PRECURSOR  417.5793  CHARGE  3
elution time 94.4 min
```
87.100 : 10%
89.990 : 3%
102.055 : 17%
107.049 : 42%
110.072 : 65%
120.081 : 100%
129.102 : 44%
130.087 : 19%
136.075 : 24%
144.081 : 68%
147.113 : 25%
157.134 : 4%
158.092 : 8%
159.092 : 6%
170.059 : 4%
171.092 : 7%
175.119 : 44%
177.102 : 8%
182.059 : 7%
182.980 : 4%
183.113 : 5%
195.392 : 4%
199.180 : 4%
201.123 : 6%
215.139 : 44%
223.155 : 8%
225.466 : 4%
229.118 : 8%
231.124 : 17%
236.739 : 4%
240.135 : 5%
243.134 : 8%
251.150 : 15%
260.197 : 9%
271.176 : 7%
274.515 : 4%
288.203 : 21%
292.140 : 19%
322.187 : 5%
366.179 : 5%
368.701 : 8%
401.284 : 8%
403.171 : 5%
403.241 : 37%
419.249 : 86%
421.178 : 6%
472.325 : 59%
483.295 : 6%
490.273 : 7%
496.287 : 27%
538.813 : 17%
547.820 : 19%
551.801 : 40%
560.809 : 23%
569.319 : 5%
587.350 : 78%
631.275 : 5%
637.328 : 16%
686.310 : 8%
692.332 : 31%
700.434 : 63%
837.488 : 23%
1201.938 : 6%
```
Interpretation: (+43.01)-LEKHLDALLR
P(correct): 99%
Elemental formula: C55H95N17O16 | Calculated monoisotopic mass: 1249.7143 Da | Matched intensity: 47% | Bonds covered: 9 of 9 | Source protein: Cohesin subunit SA-2 (STAG2, Q8N3U4) | Residues: 605-614 | Species: Homo sapiens | Precursor neutral mass: 1249.716 Da | Order taken from the database: none
Peaks accounted for: 102.055: E immonium, 110.072: H immonium, 129.102: a1, 158.092: y1-NH3, 175.119: y1, 201.123: LD-CO internal, 223.155: HL-CO internal, 229.118: LD internal, 251.150: HL internal, 271.176: y2-NH3, 288.203: y2, 366.179: HLD internal, 401.284: y3, 419.249: y7(2+), 472.325: y4, 483.295: y8(2+), 538.813: b9(2+), 547.820: y9(2+), 587.350: y5, 700.434: y6, 837.488: y7

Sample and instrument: Sample organism: Homo sapiens. Conditions of this sample: strain: LoVo. The digesting enzyme was trypsin. The fragmentation method was HCD.